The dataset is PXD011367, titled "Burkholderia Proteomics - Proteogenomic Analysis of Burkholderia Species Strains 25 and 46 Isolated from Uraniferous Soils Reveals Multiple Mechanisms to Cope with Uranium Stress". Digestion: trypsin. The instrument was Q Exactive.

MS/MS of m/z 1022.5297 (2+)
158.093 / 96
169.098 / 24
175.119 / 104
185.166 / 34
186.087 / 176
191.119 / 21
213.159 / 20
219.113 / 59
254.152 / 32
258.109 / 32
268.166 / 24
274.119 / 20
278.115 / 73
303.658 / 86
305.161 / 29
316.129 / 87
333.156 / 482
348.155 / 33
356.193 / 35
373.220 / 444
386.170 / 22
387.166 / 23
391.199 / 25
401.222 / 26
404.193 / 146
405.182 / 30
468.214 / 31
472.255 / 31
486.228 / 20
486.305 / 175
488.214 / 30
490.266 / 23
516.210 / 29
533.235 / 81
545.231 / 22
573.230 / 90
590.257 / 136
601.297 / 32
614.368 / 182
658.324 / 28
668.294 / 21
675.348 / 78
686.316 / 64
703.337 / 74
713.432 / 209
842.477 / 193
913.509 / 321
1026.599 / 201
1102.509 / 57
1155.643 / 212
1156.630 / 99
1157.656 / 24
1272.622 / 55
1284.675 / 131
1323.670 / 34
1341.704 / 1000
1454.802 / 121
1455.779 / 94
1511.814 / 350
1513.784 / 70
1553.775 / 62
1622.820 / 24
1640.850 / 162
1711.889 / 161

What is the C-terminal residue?
The residue is arginine (R).

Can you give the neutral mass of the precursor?
That works out to 2043.045 Da: (m/z − 1.00728) × 2.

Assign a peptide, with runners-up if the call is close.
NAFAEGIGEELAEVQLPTR
How sure: 99%

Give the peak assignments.
a2+ (158.093) | y1+ (175.119) | b2+ (186.087) | int. AF-CO (191.119) | int. AF (219.113) | int. AEG (258.109) | a3+ (305.161) | b3-NH3+ (316.129) | b3+ (333.156) | int. FAE (348.155) | y3-NH3+ (356.193) | y3+ (373.220) | b4-NH3+ (387.166) | b4+ (404.193) | y4+ (486.305) | b5-NH3+ (516.210) | b5+ (533.235) | b6-NH3+ (573.230) | b6+ (590.257) | y5+ (614.368) | a7+ (675.348) | b7-NH3+ (686.316) | b7+ (703.337) | y6+ (713.432) | y7+ (842.477) | y8+ (913.509) | y9+ (1026.599) | y10+ (1155.643) | y11+ (1284.675) | y12+ (1341.704) | y14+ (1511.814) | y15+ (1640.850) | y16+ (1711.889)

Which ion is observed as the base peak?
m/z 1341.704 is assigned as y12+, that is, the last 12 residues (GEELAEVQLPTR), charge 1+.

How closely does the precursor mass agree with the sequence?
Calculated m/z: 1022.5209; error: +8.6 ppm.